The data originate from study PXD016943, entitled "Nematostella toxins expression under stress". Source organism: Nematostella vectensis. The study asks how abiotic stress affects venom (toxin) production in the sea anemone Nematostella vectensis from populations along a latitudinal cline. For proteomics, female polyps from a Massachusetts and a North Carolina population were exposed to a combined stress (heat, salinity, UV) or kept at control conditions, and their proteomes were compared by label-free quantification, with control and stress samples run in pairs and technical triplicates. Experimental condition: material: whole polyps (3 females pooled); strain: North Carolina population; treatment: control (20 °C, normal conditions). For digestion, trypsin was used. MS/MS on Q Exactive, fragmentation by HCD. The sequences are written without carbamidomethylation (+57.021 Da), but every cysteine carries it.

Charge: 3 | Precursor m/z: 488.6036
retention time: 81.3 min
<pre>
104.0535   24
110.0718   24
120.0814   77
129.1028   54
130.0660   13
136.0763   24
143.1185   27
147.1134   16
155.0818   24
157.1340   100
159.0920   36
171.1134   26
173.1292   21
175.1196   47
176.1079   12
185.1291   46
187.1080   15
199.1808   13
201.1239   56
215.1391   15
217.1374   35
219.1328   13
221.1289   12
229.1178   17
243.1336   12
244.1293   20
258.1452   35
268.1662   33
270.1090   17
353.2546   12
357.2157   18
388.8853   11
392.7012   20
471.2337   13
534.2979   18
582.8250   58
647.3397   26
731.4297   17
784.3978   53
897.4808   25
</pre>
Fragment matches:
  175.1196 y1 +R
  647.3397 y5
  784.3978 y6 +H
  392.7012 y6 2+
  897.4808 y7 +I
  534.2979 y9 2+ +GL
  582.8250 y10 2+ +P
  388.8853 y10 3+
  185.1291 b2 +AL
  157.1340 a2
  268.1662 internal PGL
  270.1090 internal DPG
  110.0718 imm(H)
Candidate: ALDPGLIHEEITR, near certain, 99%
Mods: none; Chemical formula: C64H106N18O21; Theoretical neutral mass: 1462.7780 Da; Backbone bonds with an ion: 7 of 12; Species: Nematostella vectensis; Termini: one end was not made by the enzyme; Residues the ladder does not order: A1-L2, G5-L6, E9-T12